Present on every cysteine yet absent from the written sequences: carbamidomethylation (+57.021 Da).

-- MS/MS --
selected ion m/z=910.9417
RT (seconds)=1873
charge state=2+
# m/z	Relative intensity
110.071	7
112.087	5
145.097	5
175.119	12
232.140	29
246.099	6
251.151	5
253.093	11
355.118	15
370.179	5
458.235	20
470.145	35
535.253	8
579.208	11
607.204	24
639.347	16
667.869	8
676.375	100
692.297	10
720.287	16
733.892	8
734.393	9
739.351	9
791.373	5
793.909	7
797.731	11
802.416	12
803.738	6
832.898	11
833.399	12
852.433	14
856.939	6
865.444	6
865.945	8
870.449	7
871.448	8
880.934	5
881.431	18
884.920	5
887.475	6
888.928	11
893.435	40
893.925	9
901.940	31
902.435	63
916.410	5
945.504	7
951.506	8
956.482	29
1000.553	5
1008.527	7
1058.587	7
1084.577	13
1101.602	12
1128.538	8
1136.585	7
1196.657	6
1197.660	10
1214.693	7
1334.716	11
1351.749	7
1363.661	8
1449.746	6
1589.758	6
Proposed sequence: GCHDHLTLSVSRPEGR (firm)
Molecular formula: C74H121N27O25S
Matched intensity: 63%
Organism: Homo sapiens
Precursor neutral mass: 1819.869 Da
Assignments:
y12++	676.375
precursor-NH3++	902.435
b4+	470.145
precursor-H2O++	901.940
y2+	232.140
b5+	607.204
y4+	458.235
b6+	720.287
b3+	355.118
y10-NH3+	1084.577
y14++	802.416
y1+	175.119
y10+	1101.602
a5+	579.208
int(HD)	253.093
y12-NH3+	1334.716
y11-NH3+	1197.660
a6+	692.297
y13++ M+1	734.393
b12+	1363.661
y13++	733.892
immonium H	110.071
y14-NH3++	793.909
y11+	1214.693
y12+	1351.749
y8-NH3+	870.449
y13-NH3+	1449.746
y8+	887.475
b14+	1589.758
immonium R-NH3	112.087
y9+	1000.553
int(HL)	251.151
b8-H2O+	916.410

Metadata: Species: Homo sapiens. Conditions of this sample: clinical group: histologically normal; time: adult; material: prostate; extract: SDS-PAGE gel protein fractionation; method: gel fractionation, LTQ Orbitrap Elite; fraction: 16. The proteins had been digested by trypsin. Which fragmentation method? HCD.